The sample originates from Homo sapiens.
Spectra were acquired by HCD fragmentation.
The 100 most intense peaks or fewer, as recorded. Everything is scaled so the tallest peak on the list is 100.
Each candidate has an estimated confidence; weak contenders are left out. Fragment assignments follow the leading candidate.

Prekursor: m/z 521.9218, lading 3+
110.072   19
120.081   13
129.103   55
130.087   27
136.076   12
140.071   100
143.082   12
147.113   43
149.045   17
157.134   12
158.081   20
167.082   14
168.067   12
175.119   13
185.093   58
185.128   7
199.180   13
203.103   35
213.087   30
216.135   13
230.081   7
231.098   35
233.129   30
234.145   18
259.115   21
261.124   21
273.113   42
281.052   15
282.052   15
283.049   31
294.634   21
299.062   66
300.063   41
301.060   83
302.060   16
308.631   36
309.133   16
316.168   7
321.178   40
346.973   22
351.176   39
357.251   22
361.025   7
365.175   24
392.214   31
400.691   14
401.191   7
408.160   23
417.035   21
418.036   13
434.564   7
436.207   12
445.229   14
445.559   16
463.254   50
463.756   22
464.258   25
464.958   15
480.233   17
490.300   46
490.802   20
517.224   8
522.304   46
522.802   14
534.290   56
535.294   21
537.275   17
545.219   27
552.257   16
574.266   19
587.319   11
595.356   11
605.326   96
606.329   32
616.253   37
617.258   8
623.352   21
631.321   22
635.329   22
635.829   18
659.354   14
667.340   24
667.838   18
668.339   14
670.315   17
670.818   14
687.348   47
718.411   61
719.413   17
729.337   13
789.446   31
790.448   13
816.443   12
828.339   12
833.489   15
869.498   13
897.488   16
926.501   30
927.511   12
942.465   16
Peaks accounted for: 110.07 Imm-H; 129.10 y1-H2O; 130.09 y1-NH3; 136.08 Imm-Y; 147.11 y1; 203.10 a2; 213.09 b2-H2O; 216.14 y2-H2O; 231.10 b2; 234.15 y2; 321.18 y3; 392.21 y4; 408.16 internal PYM(+15.99); 463.25 y5; 464.26 y5 13C; 534.29 y6; 535.29 y6 13C; 537.28 y11++; 545.22 internal PYM(+15.99)H; 587.32 y7-H2O; 605.33 y7; 606.33 y7 13C; 616.25 internal PYM(+15.99)HA; 617.26 internal PYM(+15.99)HA 13C; 635.33 y13-CH4SO++; 635.83 y13-CH4SO++ 13C; 667.34 y13++; 667.84 y13++ 13C; 668.34 y13++ 13C2; 718.41 y8; 719.41 y8 13C; 729.34 internal PYM(+15.99)HAL; 789.45 y9; 790.45 y9 13C; 828.34 b7-H2O; 926.50 y10; 927.51 y10 13C
Possible sequences:
1. ETPYM(+15.99)HALAAAASSK (prob. 0.99)
Modifications: oxidation on M5; Molecular formula: C67H106N18O23S; Theoretical neutral mass: 1562.7399 Da; Mass error: +2.3 ppm; Bond coverage: 12 of 14; Protein's organism: Homo sapiens; Precursor neutral mass: 1562.744 Da; Order taken from the database: E1-T2, P3-Y4